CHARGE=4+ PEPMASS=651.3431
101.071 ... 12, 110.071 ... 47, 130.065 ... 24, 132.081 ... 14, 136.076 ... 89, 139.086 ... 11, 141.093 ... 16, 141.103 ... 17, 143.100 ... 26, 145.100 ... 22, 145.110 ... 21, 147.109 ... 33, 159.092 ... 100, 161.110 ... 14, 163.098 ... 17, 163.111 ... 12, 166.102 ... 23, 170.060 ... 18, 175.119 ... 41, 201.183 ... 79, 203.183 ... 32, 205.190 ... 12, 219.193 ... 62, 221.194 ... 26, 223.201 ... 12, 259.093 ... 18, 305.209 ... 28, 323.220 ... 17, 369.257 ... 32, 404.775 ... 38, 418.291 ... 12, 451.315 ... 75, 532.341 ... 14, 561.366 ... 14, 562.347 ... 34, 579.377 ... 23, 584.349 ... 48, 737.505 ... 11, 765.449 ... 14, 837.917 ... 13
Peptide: (itraq8)-K(itraq8)APFDM(ox)MDNYWQK(itraq8), probability 55%; (itraq8)-K(itraq8)APFDMM(ox)DNYWQK(itraq8), probability 40%
The site of the modification is ambiguous.
From protein: Histidine kinase/HSP90-like ATPase domain-containing protein (PCOR1329_LOCUS69504, A0ABN9WQ13) | Residues: 364-376 | Precursor neutral mass: 2601.343 Da
Fragment assignments, assuming the first:
101.071 ... 12 = imm. Q, 110.071 ... 47 = unknown, 130.065 ... 24 = unknown, 132.081 ... 14 = unknown, 136.076 ... 89 = imm. Y, 139.086 ... 11 = unknown, 141.093 ... 16 = unknown, 141.103 ... 17 = unknown, 143.100 ... 26 = unknown, 145.100 ... 22 = unknown, 145.110 ... 21 = unknown, 147.109 ... 33 = unknown, 159.092 ... 100 = imm. W, 161.110 ... 14 = unknown, 163.098 ... 17 = unknown, 163.111 ... 12 = unknown, 166.102 ... 23 = unknown, 170.060 ... 18 = unknown, 175.119 ... 41 = unknown, 201.183 ... 79 = unknown, 203.183 ... 32 = unknown, 205.190 ... 12 = unknown, 219.193 ... 62 = unknown, 221.194 ... 26 = unknown, 223.201 ... 12 = unknown, 259.093 ... 18 = unknown, 305.209 ... 28 = whole tag, 323.220 ... 17 = unknown, 369.257 ... 32 = b1++, 404.775 ... 38 = b2++, 418.291 ... 12 = unknown, 451.315 ... 75 = y1, 532.341 ... 14 = unknown, 561.366 ... 14 = unknown, 562.347 ... 34 = y2-NH3, 579.377 ... 23 = y2, 584.349 ... 48 = b5++, 737.505 ... 11 = b1, 765.449 ... 14 = y3, 837.917 ... 13 = b9++

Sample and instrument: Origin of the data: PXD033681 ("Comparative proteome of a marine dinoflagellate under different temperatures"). The biological material was derived from Prorocentrum donghaiense. Recorded for this sample: material: cells; medium: K medium in filtered seawater (30 psu); itraq mix: 19, 22, 25 and 28 °C, two biological replicates each. The protease here was trypsin. The peptide ions were fragmented by HCD; the mass spectrometer was Q Exactive.